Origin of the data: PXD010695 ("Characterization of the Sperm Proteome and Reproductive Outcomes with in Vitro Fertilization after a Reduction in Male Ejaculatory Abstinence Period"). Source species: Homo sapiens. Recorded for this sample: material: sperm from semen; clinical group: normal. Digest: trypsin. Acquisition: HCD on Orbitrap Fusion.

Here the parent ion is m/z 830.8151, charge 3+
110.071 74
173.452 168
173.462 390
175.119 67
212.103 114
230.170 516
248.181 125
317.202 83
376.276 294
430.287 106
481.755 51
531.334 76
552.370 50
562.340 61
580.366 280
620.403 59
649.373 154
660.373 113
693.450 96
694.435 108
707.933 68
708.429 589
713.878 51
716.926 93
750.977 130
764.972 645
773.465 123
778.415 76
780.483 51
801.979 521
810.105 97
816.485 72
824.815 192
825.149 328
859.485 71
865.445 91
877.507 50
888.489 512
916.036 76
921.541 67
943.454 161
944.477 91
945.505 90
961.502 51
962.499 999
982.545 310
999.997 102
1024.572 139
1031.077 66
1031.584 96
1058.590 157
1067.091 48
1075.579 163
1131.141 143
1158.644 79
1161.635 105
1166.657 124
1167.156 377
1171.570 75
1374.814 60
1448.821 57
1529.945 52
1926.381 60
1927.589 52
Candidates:
1) (+229.16)-SLTELDGLK(+229.16)IPSESGEK(+229.16), confident
Modifications: a TMT 6/10/11-plex tag on the N-terminus, a TMT 6/10/11-plex tag on K9 and a TMT 6/10/11-plex tag on K17 | Calculated monoisotopic mass: 2489.4197 Da | Intensity explained: 61% | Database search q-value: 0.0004 | Protein match: Oxysterol-binding protein 2 (OSBP2, Q969R2) | Location: 333-349 | Organism: Homo sapiens | Residues whose order the peaks leave open: G15-E16
Annotation: {"cleaved tag": 230.170, "b1+": 317.202, "y1+": 376.276, "b2+": 430.287, "y7++": 481.755, "b3+": 531.334, "y3+": 562.340, "y4+": 649.373, "b4+": 660.373, "b9++": 708.429, "y9++": 716.926, "b10++": 764.972, "b5+": 773.465, "y5+": 778.415, "y11++": 801.979, "precursor-H2O+++": 824.815, "precursor-NH3+++": 825.149, "y12++": 859.485, "y6+": 865.445, "b6+": 888.489, "y13++": 916.036, "b13++": 921.541, "b7+": 945.505, "y7+": 962.499, "y15++": 1031.077, "y15++ 13C": 1031.584, "b8+": 1058.590, "y8+": 1075.579}